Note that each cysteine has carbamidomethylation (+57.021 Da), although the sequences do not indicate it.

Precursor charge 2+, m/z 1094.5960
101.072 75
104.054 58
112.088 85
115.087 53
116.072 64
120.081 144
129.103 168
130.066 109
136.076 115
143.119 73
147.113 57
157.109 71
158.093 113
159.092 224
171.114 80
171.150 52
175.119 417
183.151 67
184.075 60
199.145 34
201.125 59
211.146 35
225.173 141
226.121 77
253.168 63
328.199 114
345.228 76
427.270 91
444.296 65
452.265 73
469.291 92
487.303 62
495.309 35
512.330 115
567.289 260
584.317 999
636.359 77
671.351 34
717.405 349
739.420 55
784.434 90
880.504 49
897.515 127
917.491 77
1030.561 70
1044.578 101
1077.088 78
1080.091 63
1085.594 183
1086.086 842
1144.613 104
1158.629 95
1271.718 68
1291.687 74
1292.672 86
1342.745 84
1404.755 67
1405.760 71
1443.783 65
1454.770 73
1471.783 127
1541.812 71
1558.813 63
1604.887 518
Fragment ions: {"175.119": "y1 +R", "345.228": "y3 +GL", "444.296": "y4 +V", "717.405": "y6 +SW", "917.491": "y8 +AE", "1030.561": "y9 +L", "1144.613": "y10 +N", "1291.687": "y11 +F", "1404.755": "y12 +L", "1604.887": "y14 +SL", "469.291": "b4", "584.317": "b5 +D", "671.351": "b6 +S", "784.434": "b7 +L", "897.515": "b8 +L", "1044.578": "b9 +F", "1158.629": "b10 +N", "1271.718": "b11 +L", "636.359": "b11++", "1342.745": "b12 +A", "1471.783": "b13 +E", "1558.813": "b14 +S", "157.109": "y1-H2O", "158.093": "y1-NH3", "328.199": "y3-NH3", "427.270": "y4-NH3", "253.168": "b2-NH3", "452.265": "b4-NH3", "567.289": "b5-NH3", "880.504": "b8-NH3", "1454.770": "b13-NH3", "1541.812": "b14-NH3", "1085.594": "precursor-H2O++", "1086.086": "precursor-NH3++", "143.119": "internal-GL-CO", "171.114": "internal-GL", "201.125": "internal-SL", "101.072": "immonium Q", "112.088": "immonium R-NH3", "120.081": "immonium F", "159.092": "immonium W", "1405.760": "y12 M+1"}
Leading candidate: RLAQDSLLFNLAESWVGLR
Confidence: 0.99
Explained intensity: 80%; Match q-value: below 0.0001; Protein match: Coatomer subunit epsilon (NCU01002, Q1K8E3); Order taken from the database: R1-Q4, G17-L18

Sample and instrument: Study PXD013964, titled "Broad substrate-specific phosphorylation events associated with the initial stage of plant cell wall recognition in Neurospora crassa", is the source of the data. Species sampled: Neurospora crassa. Experimental condition: strain: FGSC 2489; genotype: wild type; medium: Vogel's salts, pre-grown on 2% sucrose; treatment: D-galacturonic acid + L-rhamnose; dose: 1 mM each; time: 2 minute. The proteins were cleaved with trypsin. The data come from Q Exactive.